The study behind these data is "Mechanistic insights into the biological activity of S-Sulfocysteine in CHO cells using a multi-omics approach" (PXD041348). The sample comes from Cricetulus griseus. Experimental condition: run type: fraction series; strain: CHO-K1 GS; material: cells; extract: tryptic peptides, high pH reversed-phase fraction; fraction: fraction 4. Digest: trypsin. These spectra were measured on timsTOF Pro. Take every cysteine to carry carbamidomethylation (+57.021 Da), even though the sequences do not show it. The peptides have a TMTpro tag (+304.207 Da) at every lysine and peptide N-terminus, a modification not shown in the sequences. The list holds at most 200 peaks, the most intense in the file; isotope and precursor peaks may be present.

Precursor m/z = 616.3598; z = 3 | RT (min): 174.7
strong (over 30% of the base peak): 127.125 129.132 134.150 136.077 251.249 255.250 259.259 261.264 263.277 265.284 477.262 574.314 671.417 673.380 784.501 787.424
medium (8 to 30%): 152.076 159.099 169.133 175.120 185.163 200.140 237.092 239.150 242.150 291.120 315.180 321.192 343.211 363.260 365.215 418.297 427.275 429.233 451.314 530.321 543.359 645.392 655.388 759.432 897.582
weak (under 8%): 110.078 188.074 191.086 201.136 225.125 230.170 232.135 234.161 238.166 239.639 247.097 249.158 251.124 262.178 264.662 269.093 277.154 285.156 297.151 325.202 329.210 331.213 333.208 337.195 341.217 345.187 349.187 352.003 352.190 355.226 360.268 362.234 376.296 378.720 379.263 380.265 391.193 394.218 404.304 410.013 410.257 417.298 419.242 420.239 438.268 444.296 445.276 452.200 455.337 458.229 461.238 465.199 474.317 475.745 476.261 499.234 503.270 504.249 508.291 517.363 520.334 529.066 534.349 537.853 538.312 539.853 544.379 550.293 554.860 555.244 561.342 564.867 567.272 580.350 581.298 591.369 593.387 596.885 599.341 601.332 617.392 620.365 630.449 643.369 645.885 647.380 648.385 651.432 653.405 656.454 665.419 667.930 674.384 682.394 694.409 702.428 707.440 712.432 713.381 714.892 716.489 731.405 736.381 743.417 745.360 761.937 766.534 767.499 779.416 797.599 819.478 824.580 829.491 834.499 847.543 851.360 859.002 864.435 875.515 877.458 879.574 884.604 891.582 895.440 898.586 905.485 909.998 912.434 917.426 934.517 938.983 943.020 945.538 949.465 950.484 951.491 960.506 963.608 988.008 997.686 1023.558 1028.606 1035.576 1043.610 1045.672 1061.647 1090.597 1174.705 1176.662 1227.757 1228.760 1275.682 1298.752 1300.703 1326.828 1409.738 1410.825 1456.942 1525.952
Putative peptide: GDPVNYILQVLVGR, 99%
Mods: only the fixed ones; Formula: C78[13C]7H140N20[15N]2O23; Calculated monoisotopic mass: 1846.0637 Da; Intensity explained: 38%; Bonds covered: 11 of 13; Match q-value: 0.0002; Measured neutral mass: 1846.058 Da; Stretches of unproven order: L11-G13
Fragment ions: y1 at 175.120, y4 at 444.296, y5 at 543.359, y6 at 671.417, y7 at 784.501, y8 at 897.582, y10 at 1174.705, y13++ at 743.417, b1 at 362.234, b2 at 477.262, b3 at 574.314, b4 at 673.380, b5 at 787.424, b6 at 950.484, b8 at 1176.662, y9-NH3 at 1043.610, a5 at 759.432, int. LQV at 341.217, int. NYI at 391.193, Y immonium at 136.077, tag reporter at 127.125, tag reporter at 129.132, tag reporter at 134.150, b4 M+1 at 674.384, y8 M+1 at 898.586